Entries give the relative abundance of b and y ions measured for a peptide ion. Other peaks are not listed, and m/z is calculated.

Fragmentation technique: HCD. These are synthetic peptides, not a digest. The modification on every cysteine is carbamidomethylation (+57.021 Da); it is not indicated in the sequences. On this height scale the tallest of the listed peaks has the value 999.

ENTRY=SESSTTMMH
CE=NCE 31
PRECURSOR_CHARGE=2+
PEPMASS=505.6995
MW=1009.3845
m/z & height & annotation \\
156.077 & 839 & y1 \\
217.082 & 959 & b2 \\
287.117 & 310 & y2 \\
304.114 & 100 & b3 \\
418.158 & 180 & y3 \\
519.205 & 210 & y4 \\
620.253 & 210 & y5 \\
707.285 & 270 & y6 \\
794.317 & 999 & y7 \\
END

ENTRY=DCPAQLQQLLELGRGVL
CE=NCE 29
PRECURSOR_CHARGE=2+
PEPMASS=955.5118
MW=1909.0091
m/z & height & annotation \\
276.065 & 400 & b2 \\
373.118 & 80 & b3 \\
444.155 & 210 & b4 \\
444.293 & 70 & y4 \\
501.314 & 519 & y5 \\
572.213 & 190 & b5 \\
614.398 & 400 & y6 \\
685.297 & 260 & b6 \\
733.938 & 20 & y13^2 \\
743.441 & 450 & y7 \\
811.920 & 20 & b14^2 \\
813.356 & 80 & b7 \\
817.983 & 999 & y15^2 \\
840.430 & 40 & b15^2 \\
856.525 & 390 & y8 \\
889.965 & 40 & b16^2 \\
897.998 & 40 & y16^2 \\
941.415 & 80 & b8 \\
969.609 & 270 & y9 \\
1054.499 & 100 & b9 \\
1097.668 & 320 & y10 \\
1167.583 & 50 & b10 \\
1225.726 & 460 & y11 \\
1296.625 & 30 & b11 \\
1338.810 & 280 & y12 \\
1466.869 & 70 & y13 \\
END

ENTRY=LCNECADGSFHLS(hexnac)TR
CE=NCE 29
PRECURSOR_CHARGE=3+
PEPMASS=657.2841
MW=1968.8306
m/z & height & annotation \\
274.122 & 999 & b2 \\
276.167 & 50 & y2 \\
388.165 & 140 & b3 \\
408.714 & 30 & y5^2 \\
517.208 & 160 & b4 \\
554.275 & 170 & y8^2 \\
566.278 & 150 & y3 \\
611.789 & 100 & y9^2 \\
647.307 & 60 & y10^2 \\
679.362 & 140 & y4 \\
727.322 & 340 & y11^2 \\
791.844 & 160 & y12^2 \\
816.421 & 120 & y5 \\
848.865 & 549 & y13^2 \\
928.881 & 130 & y14^2 \\
1107.543 & 50 & y8 \\
1222.570 & 50 & y9 \\
1293.607 & 50 & y10 \\
END

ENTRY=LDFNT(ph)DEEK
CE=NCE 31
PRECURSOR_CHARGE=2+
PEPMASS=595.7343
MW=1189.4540
m/z & height & annotation \\
147.113 & 260 & y1 \\
229.118 & 999 & b2 \\
276.155 & 240 & y2 \\
376.187 & 70 & b3 \\
405.198 & 210 & y3 \\
481.679 & 420 & y7^2 \\
490.230 & 40 & b4 \\
520.225 & 390 & y4 \\
539.192 & 40 & y8^2 \\
701.239 & 90 & y5 \\
815.282 & 420 & y6 \\
962.350 & 979 & y7 \\
1077.377 & 849 & y8 \\
END

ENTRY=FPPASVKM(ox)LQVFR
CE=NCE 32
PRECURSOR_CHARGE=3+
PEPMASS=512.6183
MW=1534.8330
m/z & height & annotation \\
175.119 & 220 & y1 \\
245.128 & 160 & b2 \\
322.187 & 80 & y2 \\
421.256 & 80 & y3 \\
469.268 & 140 & y7^2 \\
549.314 & 120 & y4 \\
562.318 & 130 & y9^2 \\
597.837 & 150 & y10^2 \\
646.363 & 999 & y11^2 \\
662.398 & 110 & y5 \\
694.890 & 40 & y12^2 \\
809.434 & 90 & y6 \\
937.529 & 120 & y7 \\
1123.629 & 60 & y9 \\
END

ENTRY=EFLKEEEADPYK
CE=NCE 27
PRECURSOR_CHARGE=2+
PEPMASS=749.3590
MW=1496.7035
m/z & height & annotation \\
147.113 & 120 & y1 \\
277.118 & 270 & b2 \\
310.176 & 80 & y2 \\
390.202 & 60 & b3 \\
407.229 & 999 & y3 \\
518.297 & 20 & b4 \\
522.256 & 50 & y4 \\
546.248 & 20 & b9^2 \\
554.761 & 140 & y9^2 \\
593.293 & 80 & y5 \\
611.304 & 190 & y10^2 \\
647.340 & 60 & b5 \\
684.838 & 90 & y11^2 \\
722.336 & 60 & y6 \\
776.383 & 40 & b6 \\
851.378 & 110 & y7 \\
905.425 & 30 & b7 \\
976.462 & 20 & b8 \\
980.421 & 250 & y8 \\
1091.489 & 250 & b9 \\
1108.516 & 150 & y9 \\
1221.600 & 60 & y10 \\
1351.605 & 20 & b11 \\
END

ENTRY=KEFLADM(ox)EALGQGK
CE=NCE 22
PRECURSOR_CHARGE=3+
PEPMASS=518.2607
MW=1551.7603
m/z & height & annotation \\
147.113 & 20 & y1 \\
204.134 & 120 & y2 \\
251.653 & 70 & y5^2 \\
258.145 & 30 & b2 \\
287.171 & 50 & y6^2 \\
332.193 & 40 & y3 \\
351.693 & 10 & y7^2 \\
352.684 & 30 & b6^2 \\
389.214 & 769 & y4 \\
405.213 & 70 & b3 \\
425.210 & 160 & y8^2 \\
426.202 & 210 & b7^2 \\
482.724 & 140 & y9^2 \\
490.723 & 360 & b8^2 \\
502.298 & 999 & y5 \\
518.297 & 659 & b4 \\
526.242 & 290 & b9^2 \\
573.336 & 509 & y6 \\
574.784 & 40 & y11^2 \\
582.784 & 70 & b10^2 \\
589.334 & 250 & b5 \\
648.319 & 20 & y12^2 \\
675.324 & 20 & b12^2 \\
702.378 & 320 & y7 \\
704.361 & 330 & b6 \\
849.413 & 30 & y8 \\
851.397 & 120 & b7 \\
964.440 & 20 & y9 \\
980.439 & 210 & b8 \\
1051.476 & 170 & b9 \\
END

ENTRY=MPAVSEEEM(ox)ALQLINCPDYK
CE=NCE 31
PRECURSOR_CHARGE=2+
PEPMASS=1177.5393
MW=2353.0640
m/z & height & annotation \\
147.113 & 80 & y1 \\
229.101 & 260 & b2 \\
300.138 & 999 & b3 \\
310.176 & 480 & y2 \\
399.206 & 300 & b4 \\
486.238 & 100 & b5 \\
522.256 & 869 & y4 \\
682.286 & 370 & y5 \\
744.323 & 120 & b7 \\
796.329 & 849 & y6 \\
873.366 & 130 & b8 \\
909.413 & 390 & y7 \\
1022.498 & 370 & y8 \\
1091.438 & 130 & b10 \\
1150.556 & 250 & y9 \\
1204.522 & 80 & b11 \\
1263.640 & 170 & y10 \\
1334.677 & 170 & y11 \\
1481.713 & 80 & y12 \\
END

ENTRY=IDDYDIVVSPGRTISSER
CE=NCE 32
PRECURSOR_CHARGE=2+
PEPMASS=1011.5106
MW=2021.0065
m/z & height & annotation \\
175.119 & 230 & y1 \\
229.118 & 40 & b2 \\
344.145 & 80 & b3 \\
478.226 & 20 & y4 \\
501.770 & 50 & y9^2 \\
507.209 & 50 & b4 \\
545.286 & 80 & y10^2 \\
594.820 & 50 & y11^2 \\
622.235 & 180 & b5 \\
644.354 & 100 & y12^2 \\
692.357 & 30 & y6 \\
700.896 & 999 & y13^2 \\
735.320 & 50 & b6 \\
758.410 & 70 & y14^2 \\
839.942 & 869 & y15^2 \\
897.455 & 789 & y16^2 \\
933.456 & 40 & b8 \\
1089.565 & 30 & y10 \\
1188.633 & 30 & y11 \\
1847.902 & 90 & b17 \\
END

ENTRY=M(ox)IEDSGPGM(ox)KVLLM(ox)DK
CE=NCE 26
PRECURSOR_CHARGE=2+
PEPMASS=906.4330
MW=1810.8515
m/z & height & annotation \\
147.113 & 261 & y1 \\
261.127 & 739 & b2 \\
262.140 & 282 & y2 \\
390.169 & 890 & b3 \\
409.175 & 717 & y3 \\
505.196 & 999 & b4 \\
522.259 & 717 & y4 \\
592.228 & 304 & b5 \\
635.343 & 760 & y5 \\
654.339 & 739 & y12^2 \\
711.852 & 282 & y13^2 \\
776.373 & 348 & y14^2 \\
803.324 & 217 & b8 \\
833.380 & 739 & b15^2 \\
1163.616 & 695 & y10 \\
1220.638 & 630 & y11 \\
1307.670 & 803 & y12 \\
1422.697 & 304 & y13 \\
END

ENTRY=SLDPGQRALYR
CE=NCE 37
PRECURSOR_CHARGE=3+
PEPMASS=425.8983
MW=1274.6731
m/z & height & annotation \\
175.119 & 150 & y1 \\
201.123 & 90 & b2 \\
316.150 & 10 & b3 \\
338.182 & 30 & y2 \\
339.706 & 10 & y5^2 \\
403.735 & 20 & y6^2 \\
432.246 & 90 & y7^2 \\
451.266 & 30 & y3 \\
480.772 & 999 & y8^2 \\
522.303 & 70 & y4 \\
END

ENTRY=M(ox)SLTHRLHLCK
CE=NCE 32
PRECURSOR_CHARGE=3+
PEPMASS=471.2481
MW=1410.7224
m/z & height & annotation \\
147.113 & 337 & y1 \\
235.075 & 156 & b2 \\
279.147 & 39 & y4^2 \\
307.143 & 545 & y2 \\
335.689 & 26 & y5^2 \\
348.159 & 143 & b3 \\
371.687 & 26 & b6^2 \\
413.739 & 130 & y6^2 \\
420.228 & 311 & y3 \\
428.229 & 104 & b7^2 \\
482.269 & 493 & y7^2 \\
496.758 & 91 & b8^2 \\
532.793 & 999 & y8^2 \\
553.300 & 39 & b9^2 \\
557.286 & 117 & y4 \\
589.335 & 506 & y9^2 \\
632.851 & 532 & y10^2 \\
670.370 & 78 & y5 \\
826.472 & 52 & y6 \\
855.451 & 52 & b7 \\
963.531 & 26 & y7 \\
END